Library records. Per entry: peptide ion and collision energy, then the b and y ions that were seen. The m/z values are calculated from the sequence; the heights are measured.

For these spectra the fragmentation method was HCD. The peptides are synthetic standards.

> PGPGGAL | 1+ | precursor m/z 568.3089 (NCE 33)
(132.102,2) = y1
(155.081,20) = b2
(203.139,1) = y2
(252.134,4) = b3
(260.160,3) = y3
(309.156,20) = b4
(317.182,4) = y4
(366.177,22) = b5
(414.235,100) = y5
(437.214,46) = b6
(471.256,41) = y6

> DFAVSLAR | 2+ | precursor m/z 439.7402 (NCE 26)
(175.119,3) = y1
(246.156,3) = y2
(263.103,52) = b2
(334.140,37) = b3
(359.240,6) = y3
(433.208,3) = b4
(446.272,59) = y4
(545.341,67) = y5
(616.378,100) = y6

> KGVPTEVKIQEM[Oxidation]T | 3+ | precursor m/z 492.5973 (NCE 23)
(120.066,58) = y1
(242.150,6) = b5^2
(267.101,21) = y2
(285.192,26) = b3
(306.671,4) = b6^2
(356.205,5) = b7^2
(396.144,8) = y3
(420.253,6) = b8^2
(476.795,17) = b9^2
(483.293,14) = b5
(540.824,36) = b10^2
(605.346,100) = b11^2
(612.335,53) = b6
(637.286,7) = y5
(678.863,75) = b12^2
(711.404,45) = b7
(765.381,15) = y6
(839.499,5) = b8
(864.450,4) = y7

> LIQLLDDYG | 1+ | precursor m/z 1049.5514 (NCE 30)
(227.175,20) = b2
(239.103,4) = y2
(355.234,100) = b3
(468.318,30) = b4
(581.402,4) = b5
(696.429,2) = b6
(811.456,1) = b7

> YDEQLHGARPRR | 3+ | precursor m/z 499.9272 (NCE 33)
(175.119,38) = y1
(279.098,27) = b2
(356.720,19) = y6^2
(408.140,7) = b3
(425.249,36) = y7^2
(428.273,4) = y3
(481.791,37) = y8^2
(536.199,3) = b4
(545.821,38) = y9^2
(610.342,87) = y10^2
(649.283,2) = b5
(662.331,6) = b11^2
(667.855,100) = y11^2
(786.342,1) = b6

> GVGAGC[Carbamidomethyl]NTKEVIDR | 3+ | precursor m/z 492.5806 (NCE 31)
(157.097,34) = b2
(175.119,32) = y1
(214.119,14) = b3
(285.156,3) = b4
(290.146,29) = y2
(403.230,52) = y3
(487.767,15) = y8^2
(502.298,42) = y4
(567.782,21) = y9^2
(596.293,57) = y10^2
(631.341,63) = y5
(631.812,29) = y11^2
(651.311,11) = b13^2
(660.322,100) = y12^2
(974.527,32) = y8
(1134.557,3) = y9
(1191.579,4) = y10

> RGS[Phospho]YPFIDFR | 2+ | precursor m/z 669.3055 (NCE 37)
(175.119,15) = y1
(214.130,4) = b2
(322.187,100) = y2
(381.128,1) = b3
(397.713,1) = y6^2
(437.214,2) = y3
(550.298,1) = y4
(788.313,1) = b6
(794.420,10) = y6
(957.483,5) = y7
(1016.424,3) = b8

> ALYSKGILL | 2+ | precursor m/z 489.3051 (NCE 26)
(132.102,22) = y1
(185.128,31) = b2
(245.186,11) = y2
(348.192,3) = b3
(397.245,7) = y7^2
(435.224,2) = b4
(453.787,3) = y8^2
(543.386,7) = y5
(620.340,3) = b6
(630.419,24) = y6
(733.424,24) = b7
(793.482,100) = y7
(846.508,20) = b8
(906.566,2) = y8

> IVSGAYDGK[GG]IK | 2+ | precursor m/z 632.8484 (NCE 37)
(147.113,11) = y1
(213.160,45) = b2
(260.197,12) = y2
(419.227,3) = y6^2
(428.250,2) = b5
(483.256,3) = y8^2
(502.335,15) = y3
(559.356,75) = y4
(674.383,45) = y5
(837.446,42) = y6
(908.484,16) = y7
(965.505,28) = y8
(1052.537,100) = y9
(1151.605,10) = y10

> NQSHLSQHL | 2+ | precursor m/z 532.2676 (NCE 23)
(243.109,47) = b2
(269.161,25) = y2
(330.141,9) = b3
(367.701,5) = y6^2
(411.217,12) = y7^2
(466.720,100) = b8^2
(475.246,16) = y8^2
(484.251,28) = y4
(580.284,15) = b5
(597.336,20) = y5
(667.316,7) = b6
(734.394,26) = y6
(795.374,34) = b7
(821.426,75) = y7
(932.433,4) = b8